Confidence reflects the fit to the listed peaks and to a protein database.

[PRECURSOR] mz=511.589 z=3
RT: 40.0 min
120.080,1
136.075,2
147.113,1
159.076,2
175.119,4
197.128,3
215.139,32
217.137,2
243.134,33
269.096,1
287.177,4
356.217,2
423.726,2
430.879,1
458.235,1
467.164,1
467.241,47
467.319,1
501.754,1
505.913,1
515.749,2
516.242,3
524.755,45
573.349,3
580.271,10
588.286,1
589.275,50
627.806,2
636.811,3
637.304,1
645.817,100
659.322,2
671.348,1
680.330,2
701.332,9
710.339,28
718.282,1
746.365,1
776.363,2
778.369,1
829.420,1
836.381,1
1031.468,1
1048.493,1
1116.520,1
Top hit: LEIEDSSADELRR
Confidence: near certain
Other candidates: none in contention
Modified residues: none
Formula: C62H105N19O26
Theoretical neutral mass: 1531.7478 Da
Share of listed intensity explained: 93%
Backbone bonds with an ion: 8 of 12
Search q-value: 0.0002
Precursor neutral mass: 1531.745 Da
Stretches of unproven order: S7-D9, E10-R12
Assigned peaks: int. SA 159.076; y1+ 175.119; a2+ 215.139; b2+ 243.134; y4++ 287.177; b3+ 356.217; y7++ 423.726; y11+++ 430.879; y8-H2O++ 458.235; y8++ 467.241; precursor-NH3+++ 505.913; y9-H2O++ 515.749; y9-NH3++ 516.242; y9++ 524.755; y4+ 573.349; y10-H2O++ 580.271; y10++ 589.275; y11-H2O++ 636.811; y11-NH3++ 637.304; y11++ 645.817; y5-NH3+ 671.348; y12-H2O++ 701.332; y12++ 710.339; y7-NH3+ 829.420; y9-NH3+ 1031.468; y9+ 1048.493

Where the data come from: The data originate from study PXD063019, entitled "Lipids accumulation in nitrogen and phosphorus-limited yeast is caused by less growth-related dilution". The study covers Yarrowia lipolytica and Rhodotorula toruloides. Sample details: strain: IFO0880; material: cells; method: label-free data-dependent acquisition, Orbitrap Fusion Lumos. Protease: trypsin. The method of fragmentation was HCD.